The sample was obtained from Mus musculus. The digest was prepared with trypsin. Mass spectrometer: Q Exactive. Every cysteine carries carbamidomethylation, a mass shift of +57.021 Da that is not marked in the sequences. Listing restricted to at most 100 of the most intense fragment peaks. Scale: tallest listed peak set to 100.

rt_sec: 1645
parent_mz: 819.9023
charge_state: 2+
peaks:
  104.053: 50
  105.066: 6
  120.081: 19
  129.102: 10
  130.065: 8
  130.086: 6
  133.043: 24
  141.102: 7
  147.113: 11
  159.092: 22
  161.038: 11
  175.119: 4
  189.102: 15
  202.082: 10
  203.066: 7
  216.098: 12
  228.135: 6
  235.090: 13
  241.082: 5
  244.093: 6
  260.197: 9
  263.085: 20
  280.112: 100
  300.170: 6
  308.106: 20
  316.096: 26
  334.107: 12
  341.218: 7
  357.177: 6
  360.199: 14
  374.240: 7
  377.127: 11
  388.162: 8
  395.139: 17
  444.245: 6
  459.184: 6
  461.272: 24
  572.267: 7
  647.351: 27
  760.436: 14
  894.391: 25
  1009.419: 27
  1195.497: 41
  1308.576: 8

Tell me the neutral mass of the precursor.
The expression (m/z − 1.00728) × 2 evaluates to 1637.790 Da.

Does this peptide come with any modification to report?
No, none to report.

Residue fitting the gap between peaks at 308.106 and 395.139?
gap=87.033; residue=serine (S); residue mass=87.032

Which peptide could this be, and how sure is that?
CFSQENIIWSNLK
Probability correct: 99%

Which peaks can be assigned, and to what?
y1 at 147.113, y2 at 260.197, y3 at 374.240, y4 at 461.272, y5 at 647.351, y6 at 760.436, b2 at 308.106, b3 at 395.139, y1-H2O at 129.102, y1-NH3 at 130.086, y4-NH3 at 444.245, b3-H2O at 377.127, a1 at 133.043, a2 at 280.112, int. SN at 202.082, int. SQ at 216.098, int. NI at 228.135, int. EN at 244.093, int. IW at 300.170, int. NII at 341.218, int. ENI at 357.177, int. WSN at 388.162, int. SQEN at 459.184, Imm-F at 120.081, Imm-W at 159.092